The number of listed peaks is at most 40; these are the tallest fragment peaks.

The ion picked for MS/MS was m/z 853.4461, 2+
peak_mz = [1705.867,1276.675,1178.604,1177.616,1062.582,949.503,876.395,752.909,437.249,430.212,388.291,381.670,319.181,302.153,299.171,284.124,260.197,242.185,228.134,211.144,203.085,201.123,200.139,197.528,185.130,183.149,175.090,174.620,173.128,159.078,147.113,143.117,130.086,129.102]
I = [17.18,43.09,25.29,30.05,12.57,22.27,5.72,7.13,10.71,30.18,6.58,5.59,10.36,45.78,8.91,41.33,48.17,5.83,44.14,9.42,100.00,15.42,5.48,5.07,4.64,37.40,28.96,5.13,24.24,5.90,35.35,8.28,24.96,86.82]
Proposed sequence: MAVQVDISDKDMLLK
Confidence: almost certain, 99%
Runners-up: none in contention
Formula: C73H128N18O24S2 | Calculated monoisotopic mass: 1704.8790 Da | Mass error: -0.8 ppm | Matched intensity: 75% | Bonds covered: 8 of 14 | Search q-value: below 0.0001 | From protein: Archaeal thermosome (ths5, A0A060HJE7) | Position in protein: 146-160 | Organism: Nitrososphaera viennensis | Observed mass: 1704.878 Da | Order not shown by the fragments: M1-A2, S8-L13
Assignments:
mz,ion
203.085,b2
129.102,y1-H2O
260.197,y2
302.153,b3
228.134,internal VQ
1276.675,y11
147.113,y1
430.212,b4
1177.616,y10
175.090,a2
130.086,y1-NH3
173.128,internal IS-CO
949.503,y8
201.123,internal IS
1062.582,y9
299.171,internal AVQ
242.185,y2-H2O
200.139,internal VQ-CO

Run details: Sample organism: Nitrososphaera viennensis EN76. Conditions of this sample: strain: EN76; material: cells; treatment: copper limitation (TETA chelator); time: 13 days; extract: TRIzol protein extract. Enzymatic digestion was performed using trypsin. Spectrometer: Q Exactive Plus. Multiply charged fragments may be listed at their singly charged m/z, since the data were charge-deconvoluted.